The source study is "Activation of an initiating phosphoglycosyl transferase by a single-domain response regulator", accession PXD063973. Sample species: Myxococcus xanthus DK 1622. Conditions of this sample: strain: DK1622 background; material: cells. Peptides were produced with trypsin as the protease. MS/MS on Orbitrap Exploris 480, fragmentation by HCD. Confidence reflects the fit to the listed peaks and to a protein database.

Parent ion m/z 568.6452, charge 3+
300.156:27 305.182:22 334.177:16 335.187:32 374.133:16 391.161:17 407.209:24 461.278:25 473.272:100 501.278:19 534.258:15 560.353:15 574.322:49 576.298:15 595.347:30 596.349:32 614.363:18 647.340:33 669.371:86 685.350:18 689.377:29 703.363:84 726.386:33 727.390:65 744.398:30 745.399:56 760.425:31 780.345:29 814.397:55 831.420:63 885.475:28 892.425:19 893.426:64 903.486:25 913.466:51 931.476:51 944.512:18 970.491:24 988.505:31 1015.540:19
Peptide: IIYAVEALQETPAASK (prob. 0.99)
Calculated mass: 1702.9142 Da; Bond coverage: 9 of 15; Source protein: Uncharacterized protein (MXAN_5727, Q1D0F8); Protein's organism: Myxococcus xanthus; Observed mass: 1702.914 Da; Residues whose order the peaks leave open: I1-A4, P12-A13, A14-K16
Assignments: y3 +ASK at 305.182, y5 +PA at 473.272, y6 +T at 574.322, y7 +E at 703.363, y8 +Q at 831.420, y9 +L at 944.512, y10 +A at 1015.540, b4 at 461.278, b5 +V at 560.353, b6 +E at 689.377, b7 +A at 760.425, y7-H2O at 685.350, y8-NH3 at 814.397, y8-H2O^2 at 407.209, internal AVE at 300.156, internal YAV at 334.177